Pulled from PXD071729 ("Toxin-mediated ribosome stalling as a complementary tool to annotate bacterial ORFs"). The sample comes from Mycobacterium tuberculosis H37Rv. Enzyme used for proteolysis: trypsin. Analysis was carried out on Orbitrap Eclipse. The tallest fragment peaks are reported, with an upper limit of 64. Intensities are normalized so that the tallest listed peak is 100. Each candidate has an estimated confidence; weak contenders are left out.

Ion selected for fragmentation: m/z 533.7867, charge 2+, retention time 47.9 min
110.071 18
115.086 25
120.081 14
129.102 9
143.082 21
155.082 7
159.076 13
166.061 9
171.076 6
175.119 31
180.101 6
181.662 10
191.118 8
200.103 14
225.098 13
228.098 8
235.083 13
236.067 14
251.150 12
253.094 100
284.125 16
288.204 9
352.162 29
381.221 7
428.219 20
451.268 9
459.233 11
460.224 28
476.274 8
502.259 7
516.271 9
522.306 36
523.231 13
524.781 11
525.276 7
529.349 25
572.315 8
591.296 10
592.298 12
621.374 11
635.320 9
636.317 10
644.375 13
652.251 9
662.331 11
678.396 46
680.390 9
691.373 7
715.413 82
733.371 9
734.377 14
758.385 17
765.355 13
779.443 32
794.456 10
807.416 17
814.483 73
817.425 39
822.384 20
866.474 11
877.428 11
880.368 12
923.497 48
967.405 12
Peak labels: 175.119 -> y1, 288.204 -> y2, 529.349 -> y4, 644.375 -> y5, 715.413 -> y6, 814.483 -> y7, 476.274 -> y8(2+), 253.094 -> b2, 352.162 -> b3, 235.083 -> b2-H2O, 225.098 -> a2, 524.781 -> parent-H2O(2+), 525.276 -> parent-NH3(2+), 110.071 -> Imm-H
Interpretation: DHVADQILR [0.99]
Modifications: none | Molecular formula: C45H75N15O15 | Calculated monoisotopic mass: 1065.5567 Da | Share of listed intensity explained: 37% | Backbone bonds with an ion: 7 of 8 | Organism: Mycobacterium tuberculosis | Measured neutral mass: 1065.559 Da | Order not fixed by the main ion series: Q6-I7
Apparently also in the isolation window: FPGEISGGM[Oxidation]R (2+), giving 523.231 -> y5, 636.317 -> y6, 765.355 -> y7, 822.384 -> y8